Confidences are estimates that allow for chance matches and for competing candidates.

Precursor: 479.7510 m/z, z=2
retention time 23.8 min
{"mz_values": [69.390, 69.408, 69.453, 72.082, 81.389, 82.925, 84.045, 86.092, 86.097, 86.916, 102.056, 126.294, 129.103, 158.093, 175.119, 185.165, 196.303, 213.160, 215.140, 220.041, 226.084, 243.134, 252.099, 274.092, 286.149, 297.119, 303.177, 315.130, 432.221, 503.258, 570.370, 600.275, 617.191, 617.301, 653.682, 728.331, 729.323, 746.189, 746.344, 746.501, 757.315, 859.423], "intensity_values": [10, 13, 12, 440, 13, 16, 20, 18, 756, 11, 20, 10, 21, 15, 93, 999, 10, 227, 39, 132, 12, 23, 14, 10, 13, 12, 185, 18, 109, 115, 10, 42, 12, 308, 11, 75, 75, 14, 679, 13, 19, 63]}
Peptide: VIENAEGAR, probability 99%
Mods: none; Calculated mass: 957.4880 Da; Mass error: -0.5 ppm; Backbone bonds with an ion: 7 of 8
Fragment assignments: y1 at 175.12, y3 at 303.18, y4 at 432.22, y5 at 503.26, y6 at 617.30, y7 at 746.34, y8 at 859.42, b2 at 213.16, y1-NH3 at 158.09, y3-NH3 at 286.15, y6-NH3 at 600.28, y7-H2O at 728.33, y7-NH3 at 729.32, a2 at 185.17, IE-CO internal at 215.14, IE internal at 243.13, ENA-H2O internal at 297.12, ENA internal at 315.13, immonium V at 72.08, immonium E-H2O at 84.05, immonium L/I at 86.10, immonium E at 102.06

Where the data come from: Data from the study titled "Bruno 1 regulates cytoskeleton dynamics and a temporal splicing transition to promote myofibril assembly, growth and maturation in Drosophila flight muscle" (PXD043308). The specimen is from Drosophila melanogaster. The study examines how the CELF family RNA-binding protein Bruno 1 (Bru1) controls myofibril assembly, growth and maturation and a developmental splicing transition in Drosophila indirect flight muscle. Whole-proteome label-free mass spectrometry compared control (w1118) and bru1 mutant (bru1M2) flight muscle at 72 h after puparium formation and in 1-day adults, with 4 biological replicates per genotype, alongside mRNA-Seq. Protease for the digest: trypsin. These are HCD spectra acquired on Q Exactive HF.